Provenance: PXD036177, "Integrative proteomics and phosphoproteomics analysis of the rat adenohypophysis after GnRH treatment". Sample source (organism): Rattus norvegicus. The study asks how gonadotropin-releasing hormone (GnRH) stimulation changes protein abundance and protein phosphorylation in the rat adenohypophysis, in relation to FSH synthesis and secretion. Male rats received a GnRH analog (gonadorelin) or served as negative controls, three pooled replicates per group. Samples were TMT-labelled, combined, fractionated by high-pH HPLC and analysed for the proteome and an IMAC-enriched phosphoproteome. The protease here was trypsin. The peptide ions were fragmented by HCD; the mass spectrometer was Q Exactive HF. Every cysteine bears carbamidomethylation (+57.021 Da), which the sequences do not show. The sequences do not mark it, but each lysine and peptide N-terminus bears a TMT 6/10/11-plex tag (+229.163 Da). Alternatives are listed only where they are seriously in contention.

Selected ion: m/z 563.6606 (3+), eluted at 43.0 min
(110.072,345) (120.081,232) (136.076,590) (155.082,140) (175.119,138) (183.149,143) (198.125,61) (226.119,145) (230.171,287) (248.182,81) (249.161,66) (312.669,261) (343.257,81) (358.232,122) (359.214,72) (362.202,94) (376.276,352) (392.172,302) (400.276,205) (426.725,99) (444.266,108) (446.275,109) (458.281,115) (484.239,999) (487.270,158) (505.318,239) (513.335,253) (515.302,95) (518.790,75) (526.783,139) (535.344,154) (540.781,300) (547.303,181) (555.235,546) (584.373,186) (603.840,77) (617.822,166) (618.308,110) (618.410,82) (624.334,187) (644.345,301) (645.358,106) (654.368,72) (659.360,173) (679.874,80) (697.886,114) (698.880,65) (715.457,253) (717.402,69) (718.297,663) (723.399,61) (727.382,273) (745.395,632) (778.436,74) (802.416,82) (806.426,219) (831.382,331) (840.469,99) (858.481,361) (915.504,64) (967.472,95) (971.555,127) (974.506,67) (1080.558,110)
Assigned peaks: 376.276 [y1], 505.318 [y2], 618.410 [y3], 715.457 [y4], 358.232 [y4²⁺], 444.266 [b2], 659.360 [b5], 806.426 [b6], 974.506 [b8], 778.436 [a6], 120.081 [imm(F)], 230.171 [tag ion]
Top candidate: VN[+0.9840]SGAFPAPIEK
Conf.: 85%
Runners-up: none
Formula: C72[13C]8H127N15[15N]2O22 | Calculated mass: 1687.9551 Da | Intensity explained: 18% | Bonds covered: 7 of 11 | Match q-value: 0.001 | Measured neutral mass: 1687.960 Da | Residues the ladder does not order: V1-N2, S3-A5, P7-A8